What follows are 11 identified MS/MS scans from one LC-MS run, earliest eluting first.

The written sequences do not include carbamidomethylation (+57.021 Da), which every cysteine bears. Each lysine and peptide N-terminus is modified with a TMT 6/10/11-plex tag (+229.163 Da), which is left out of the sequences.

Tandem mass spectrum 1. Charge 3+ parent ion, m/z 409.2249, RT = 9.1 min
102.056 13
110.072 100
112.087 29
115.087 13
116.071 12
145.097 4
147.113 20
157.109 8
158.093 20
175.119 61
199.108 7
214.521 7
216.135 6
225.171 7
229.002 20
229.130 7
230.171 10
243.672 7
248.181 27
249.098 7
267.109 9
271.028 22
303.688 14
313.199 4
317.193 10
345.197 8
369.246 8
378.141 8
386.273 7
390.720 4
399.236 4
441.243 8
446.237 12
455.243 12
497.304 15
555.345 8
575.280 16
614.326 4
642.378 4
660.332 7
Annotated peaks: 110.072 (immonium H), 175.119 (y1), 112.087 (immonium R-NH3), 158.093 (y1-NH3), 575.280 (y5), 497.304 (b2-NH3), 102.056 (immonium E), 446.237 (y4), 455.243 (b5++), 230.171 (whole tag), 317.193 (y3), 267.109 (int HE), 157.109 (y1-H2O), 229.130 (y2-NH3), 249.098 (int HE-H2O), 386.273 (b1), 390.720 (b4++)
Sequences that fit:
#1 RQHEEAAR (very high)
Source protein: Afadin (Afdn, Q9QZQ1)
Organism: Mus musculus
Measured neutral mass: 1224.653 Da

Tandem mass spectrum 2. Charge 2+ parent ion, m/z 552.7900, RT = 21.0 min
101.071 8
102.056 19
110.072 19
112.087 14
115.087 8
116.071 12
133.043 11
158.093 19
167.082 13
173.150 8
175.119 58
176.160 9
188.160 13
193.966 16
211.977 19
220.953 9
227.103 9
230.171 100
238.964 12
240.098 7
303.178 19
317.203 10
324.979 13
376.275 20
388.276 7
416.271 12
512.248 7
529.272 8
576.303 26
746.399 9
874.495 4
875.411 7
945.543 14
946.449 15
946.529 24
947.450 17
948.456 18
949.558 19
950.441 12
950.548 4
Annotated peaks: 230.171 (whole tag), 175.119 (y1), 576.303 (b3), 102.056 (immonium E), 303.178 (y3), 158.093 (y1-NH3), 112.087 (immonium R-NH3), 416.271 (b2), 133.043 (immonium C(cam)), 317.203 (b1), 529.272 (y5), 388.276 (a2), 512.248 (y5-NH3)
Sequences that fit:
#1 SVCPEGAR (very high)
Source protein: Epidermal growth factor receptor kinase substrate 8 (Eps8, Q08509)
Organism: Mus musculus
Measured neutral mass: 1103.565 Da

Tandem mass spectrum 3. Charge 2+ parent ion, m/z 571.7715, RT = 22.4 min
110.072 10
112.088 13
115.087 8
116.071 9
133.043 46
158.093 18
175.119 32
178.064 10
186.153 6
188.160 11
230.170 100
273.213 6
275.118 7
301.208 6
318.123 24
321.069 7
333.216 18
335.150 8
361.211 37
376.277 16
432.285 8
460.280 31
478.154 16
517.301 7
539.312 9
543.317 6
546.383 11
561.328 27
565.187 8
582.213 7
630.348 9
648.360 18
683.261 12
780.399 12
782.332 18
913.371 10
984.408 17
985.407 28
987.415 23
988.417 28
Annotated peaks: 230.170 (whole tag), 133.043 (immonium C(cam)), 361.211 (b1), 175.119 (y1), 460.280 (b2), 561.328 (b3), 318.123 (y2-NH3), 158.093 (y1-NH3), 333.216 (a1), 648.360 (b4), 782.332 (y6), 478.154 (y3-NH3), 112.088 (immonium R-NH3), 683.261 (y5), 630.348 (b4-H2O), 432.285 (a2), 335.150 (y2), 565.187 (y4-NH3), 582.213 (y4), 321.069 (int CC), 543.317 (b3-H2O)
Sequences that fit:
#1 MVTSCCR (very high)
Source protein: Ryanodine receptor 1 (Ryr1, E9PZQ0)
Organism: Mus musculus
Measured neutral mass: 1141.528 Da

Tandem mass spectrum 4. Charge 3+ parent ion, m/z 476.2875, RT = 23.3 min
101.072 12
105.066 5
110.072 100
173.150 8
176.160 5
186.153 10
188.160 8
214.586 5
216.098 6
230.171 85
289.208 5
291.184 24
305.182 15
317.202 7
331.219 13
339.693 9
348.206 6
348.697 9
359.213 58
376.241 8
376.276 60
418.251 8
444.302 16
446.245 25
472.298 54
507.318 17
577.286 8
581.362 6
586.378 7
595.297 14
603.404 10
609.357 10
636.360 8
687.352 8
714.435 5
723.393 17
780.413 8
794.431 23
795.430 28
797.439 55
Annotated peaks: 110.072 (immonium H), 230.171 (whole tag), 376.276 (y1), 359.213 (b1), 472.298 (b2), 444.302 (a2), 305.182 (b3++), 331.219 (a1), 101.072 (immonium Q), 609.357 (b3), 603.404 (y3), 339.693 (b4-H2O++), 348.697 (b4++), 586.378 (y3-NH3), 581.362 (a3), 216.098 (int SQ), 714.435 (y4-NH3)
Sequences that fit:
#1 EIHSQQVK (very high)
Source protein: Syntaxin-18 (Stx18, Q8VDS8)
Organism: Mus musculus
Measured neutral mass: 1425.841 Da

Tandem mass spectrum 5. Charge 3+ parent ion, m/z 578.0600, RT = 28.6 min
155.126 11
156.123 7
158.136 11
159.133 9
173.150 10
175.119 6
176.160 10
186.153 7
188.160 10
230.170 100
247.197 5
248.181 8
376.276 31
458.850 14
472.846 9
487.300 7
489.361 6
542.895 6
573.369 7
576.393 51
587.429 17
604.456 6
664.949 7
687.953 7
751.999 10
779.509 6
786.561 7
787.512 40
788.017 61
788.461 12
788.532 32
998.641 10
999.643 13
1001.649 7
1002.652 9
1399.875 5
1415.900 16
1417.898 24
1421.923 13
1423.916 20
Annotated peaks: 230.170 (whole tag), 576.393 (y3), 376.276 (y1), 587.429 (b1), 472.846 (b2++), 573.369 (y6++), 489.361 (y2)
Sequences that fit:
#1 KKPDSIK (very high)
Source protein: Nebulin-related-anchoring protein (Nrap, Q80XB4)
Organism: Mus musculus
Measured neutral mass: 1731.158 Da

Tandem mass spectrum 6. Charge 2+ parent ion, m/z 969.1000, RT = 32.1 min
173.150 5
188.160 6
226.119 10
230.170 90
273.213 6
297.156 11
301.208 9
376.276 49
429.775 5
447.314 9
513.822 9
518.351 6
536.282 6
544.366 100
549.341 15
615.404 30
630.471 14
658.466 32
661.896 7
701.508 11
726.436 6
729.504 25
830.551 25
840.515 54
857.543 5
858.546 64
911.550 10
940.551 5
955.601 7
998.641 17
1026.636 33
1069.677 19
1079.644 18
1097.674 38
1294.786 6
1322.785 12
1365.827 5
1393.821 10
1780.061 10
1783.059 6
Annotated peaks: 544.366 (y3), 230.170 (whole tag), 858.546 (b4), 840.515 (y6), 376.276 (y1), 1097.674 (b7), 1026.636 (b6), 658.466 (b2), 615.404 (y4), 729.504 (b3), 830.551 (a4), 1069.677 (a7), 1079.644 (y9), 998.641 (a6), 549.341 (b7++), 630.471 (a2), 1322.785 (b9), 701.508 (a3), 297.156 (int APQ), 911.550 (y7), 226.119 (int PQ), 1393.821 (b10), 301.208 (b1), 513.822 (b6++), 447.314 (y2), 661.896 (b9++), 955.601 (b5), 273.213 (a1), 726.436 (y5-NH3), 1294.786 (a9), 536.282 (int PAAPQA), 1365.827 (a10)
Sequences that fit:
#1 AKAEPAAPQAPAK (very high)
Source protein: Myosin light chain 6B (Myl6b, Q8CI43)
Organism: Mus musculus
Measured neutral mass: 1936.185 Da

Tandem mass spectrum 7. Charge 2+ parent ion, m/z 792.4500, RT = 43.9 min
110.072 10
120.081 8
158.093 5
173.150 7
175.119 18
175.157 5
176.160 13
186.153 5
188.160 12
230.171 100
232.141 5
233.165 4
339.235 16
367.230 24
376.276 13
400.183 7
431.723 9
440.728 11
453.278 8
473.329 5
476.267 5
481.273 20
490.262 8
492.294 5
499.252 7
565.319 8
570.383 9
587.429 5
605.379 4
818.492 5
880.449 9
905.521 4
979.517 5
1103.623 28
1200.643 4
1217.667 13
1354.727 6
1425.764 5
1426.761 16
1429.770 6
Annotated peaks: 230.171 (whole tag), 1103.623 (y10), 367.230 (b1), 481.273 (b2), 175.119 (y1), 339.235 (a1), 1217.667 (y11), 440.728 (b6++), 110.072 (immonium H), 880.449 (b6), 431.723 (b6-H2O++), 490.262 (b7++), 453.278 (a2), 120.081 (immonium F), 499.252 (int PTSNV), 400.183 (int NPTS), 979.517 (b7), 818.492 (y7), 158.093 (y1-NH3), 492.294 (y4), 232.141 (y2), 605.379 (y5), 1200.643 (y11-NH3), 905.521 (y8)
Sequences that fit:
#1 HNPTSNVLFLGR (very high)
Source protein: Leukocyte elastase inhibitor A (Serpinb1a, Q9D154)
Organism: Mus musculus
Measured neutral mass: 1582.885 Da

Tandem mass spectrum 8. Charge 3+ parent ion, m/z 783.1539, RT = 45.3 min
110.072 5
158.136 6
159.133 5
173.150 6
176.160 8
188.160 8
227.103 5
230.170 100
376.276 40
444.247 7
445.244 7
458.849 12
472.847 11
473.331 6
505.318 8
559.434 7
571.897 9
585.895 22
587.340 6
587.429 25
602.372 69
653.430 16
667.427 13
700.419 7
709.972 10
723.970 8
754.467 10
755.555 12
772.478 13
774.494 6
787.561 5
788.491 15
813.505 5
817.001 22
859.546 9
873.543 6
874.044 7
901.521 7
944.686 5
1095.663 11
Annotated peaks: 230.170 (whole tag), 602.372 (y3), 376.276 (y1), 587.429 (b1), 817.001 (b8++), 585.895 (b4++), 788.491 (b7++), 772.478 (y5), 667.427 (b5++), 472.847 (b2++), 754.467 (y5-H2O), 505.318 (y2), 723.970 (b6++), 874.044 (b9++ M+1), 559.434 (a1), 901.521 (y6), 873.543 (b9++), 944.686 (b2), 227.103 (int PE)
Sequences that fit:
#1 KKPEYLEGLPEK (very high)
Measured neutral mass: 2346.440 Da

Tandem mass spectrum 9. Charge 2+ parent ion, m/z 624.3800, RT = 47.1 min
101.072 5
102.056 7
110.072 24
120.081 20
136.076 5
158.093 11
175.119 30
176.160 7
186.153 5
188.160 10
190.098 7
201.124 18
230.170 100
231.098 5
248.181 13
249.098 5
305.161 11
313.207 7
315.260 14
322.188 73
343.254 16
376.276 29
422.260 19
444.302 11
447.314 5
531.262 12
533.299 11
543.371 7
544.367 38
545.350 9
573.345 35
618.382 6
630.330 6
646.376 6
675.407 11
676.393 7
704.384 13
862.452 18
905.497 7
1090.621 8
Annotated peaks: 230.170 (whole tag), 544.367 (y3), 573.345 (b3), 376.276 (y1), 343.254 (b1), 315.260 (a1), 704.384 (b4), 444.302 (b2), 675.407 (y4), 545.350 (a3), 905.497 (y6), 102.056 (immonium E), 676.393 (a4), 447.314 (y2)
Sequences that fit:
#1 LTEMPAK (very high)
Source protein: Kelch-like protein 31 (Klhl31, Q8BWA5)
Organism: Mus musculus
Measured neutral mass: 1246.745 Da

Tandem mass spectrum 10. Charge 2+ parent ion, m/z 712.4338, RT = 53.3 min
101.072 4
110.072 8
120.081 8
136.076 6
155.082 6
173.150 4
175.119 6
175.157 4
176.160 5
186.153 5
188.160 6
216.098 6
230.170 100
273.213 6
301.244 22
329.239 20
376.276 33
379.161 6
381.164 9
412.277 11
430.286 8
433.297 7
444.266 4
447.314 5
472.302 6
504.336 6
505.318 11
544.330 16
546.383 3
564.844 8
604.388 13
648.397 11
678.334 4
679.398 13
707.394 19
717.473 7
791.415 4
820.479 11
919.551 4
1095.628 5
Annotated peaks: 230.170 (whole tag), 376.276 (y1), 301.244 (a1), 329.239 (b1), 707.394 (b4), 544.330 (b3), 604.388 (y3), 679.398 (a4), 820.479 (b5), 505.318 (y2), 412.277 (b2-H2O), 430.286 (b2), 717.473 (y4), 136.076 (immonium Y), 216.098 (int TN), 379.161 (int TNY), 1095.628 (y7), 919.551 (b6)
Sequences that fit:
#1 VTNYIVEK (very high)
Source protein: Titin (Ttn, A2ASS6)
Organism: Mus musculus
Measured neutral mass: 1422.853 Da

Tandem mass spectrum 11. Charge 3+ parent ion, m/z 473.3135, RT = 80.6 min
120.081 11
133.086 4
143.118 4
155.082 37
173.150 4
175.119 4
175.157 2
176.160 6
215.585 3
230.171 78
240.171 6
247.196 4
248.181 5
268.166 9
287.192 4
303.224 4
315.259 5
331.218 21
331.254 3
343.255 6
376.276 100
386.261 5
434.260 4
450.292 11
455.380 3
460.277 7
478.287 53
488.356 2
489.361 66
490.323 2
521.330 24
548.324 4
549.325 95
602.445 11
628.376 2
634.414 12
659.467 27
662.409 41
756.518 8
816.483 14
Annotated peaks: 376.276 (y1), 549.325 (b3), 230.171 (whole tag), 489.361 (y2), 478.287 (b2), 662.409 (b4), 155.082 (int PG), 659.467 (y4), 521.330 (a3), 331.218 (b1), 816.483 (b6), 634.414 (a4), 602.445 (y3), 450.292 (a2), 120.081 (immonium F), 268.166 (int LPG), 756.518 (y5), 460.277 (b2-H2O), 303.224 (a1)
Sequences that fit:
#1 TFALPGIIK (very high)
Source protein: F-BAR domain only protein 2 (Fcho2, Q3UQN2)
Organism: Mus musculus
Measured neutral mass: 1416.919 Da

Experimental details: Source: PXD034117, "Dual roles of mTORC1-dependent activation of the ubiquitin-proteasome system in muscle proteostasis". The sample under study is from Mus musculus. Conditions of this sample: material: skeletal muscle. Enzyme: trypsin. Instrument for these spectra: Q Exactive HF.